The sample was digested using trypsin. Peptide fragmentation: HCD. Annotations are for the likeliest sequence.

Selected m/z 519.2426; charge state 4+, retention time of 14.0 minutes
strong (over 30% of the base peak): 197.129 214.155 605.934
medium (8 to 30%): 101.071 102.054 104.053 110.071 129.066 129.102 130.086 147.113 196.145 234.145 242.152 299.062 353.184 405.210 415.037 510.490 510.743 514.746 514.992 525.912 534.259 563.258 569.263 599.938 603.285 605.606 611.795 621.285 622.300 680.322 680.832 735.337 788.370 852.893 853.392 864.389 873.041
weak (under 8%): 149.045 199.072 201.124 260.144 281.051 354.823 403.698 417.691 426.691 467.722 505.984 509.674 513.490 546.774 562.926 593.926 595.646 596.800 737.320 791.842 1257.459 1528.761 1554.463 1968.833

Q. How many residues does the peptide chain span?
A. Residues: 18.

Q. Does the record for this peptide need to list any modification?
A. None.

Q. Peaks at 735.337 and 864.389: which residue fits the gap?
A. The two peaks differ by 129.052; this matches glutamate (E), residue mass 129.043.

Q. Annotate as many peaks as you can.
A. 101.071 a1; 102.054 immonium E; 104.053 immonium M; 110.071 immonium H; 129.102 y1-H2O; 130.086 y1-NH3; 147.113 y1; 214.155 a2; 234.145 y2; 242.152 b2; 353.184 b3-NH3; 405.210 y4; 417.691 b7-H2O++; 426.691 b7++; 514.746 parent-H2O++++; 514.992 parent-NH3++++; 525.912 y14+++; 534.259 y5; 569.263 b5-NH3; 596.800 b10-H2O++; 603.285 y6-H2O; 611.795 y11++; 621.285 y6; 680.322 y12++; 735.337 y7; 788.370 y14++; 852.893 y15++; 853.392 y15++ M+1; 864.389 y8

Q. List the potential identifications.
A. {"QIQESEHMKVENSENGSK": "secure"}

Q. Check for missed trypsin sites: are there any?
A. 1, C-terminal to K9.